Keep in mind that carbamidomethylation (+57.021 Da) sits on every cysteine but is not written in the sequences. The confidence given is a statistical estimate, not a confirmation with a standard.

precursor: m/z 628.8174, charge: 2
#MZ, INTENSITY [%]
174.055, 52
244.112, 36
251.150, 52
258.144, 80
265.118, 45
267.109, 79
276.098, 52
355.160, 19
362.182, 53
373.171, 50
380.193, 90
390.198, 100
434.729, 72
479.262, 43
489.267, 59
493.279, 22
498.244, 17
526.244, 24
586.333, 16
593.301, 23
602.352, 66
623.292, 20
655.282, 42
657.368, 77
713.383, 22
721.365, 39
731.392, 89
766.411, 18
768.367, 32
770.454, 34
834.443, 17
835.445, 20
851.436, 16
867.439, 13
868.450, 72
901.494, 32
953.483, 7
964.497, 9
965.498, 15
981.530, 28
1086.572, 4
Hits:
1. GW(+31.99)LHELVNEK (confidence 90%)
Modifications: dioxidation on W2; Molecular formula: C56H85N15O18; Explained intensity: 70%; Bonds covered: 6 of 9; Observed mass: 1255.620 Da
Labelled peaks:
390.198 y3
380.193 int(LHE)
731.392 y6
258.144 y2-18
267.109 int(HE)
868.450 y7
434.729 y7^2+
602.352 y5
489.267 y4
362.182 int(LHE-18)
251.150 int(LH)
276.098 b2
373.171 y3-17
479.262 int(HELV)
655.282 b5
768.367 b6
981.530 y8
526.244 b4
493.279 int(LHEL)
713.383 y6-18
498.244 a4
867.439 b7

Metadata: The sample under study is from Salmo salar. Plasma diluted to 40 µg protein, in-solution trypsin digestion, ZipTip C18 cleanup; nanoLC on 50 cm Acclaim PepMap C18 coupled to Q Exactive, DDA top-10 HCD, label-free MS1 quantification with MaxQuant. Experimental condition: material: blood plasma. The peptides result from digestion with trypsin. MS/MS acquired on Q Exactive.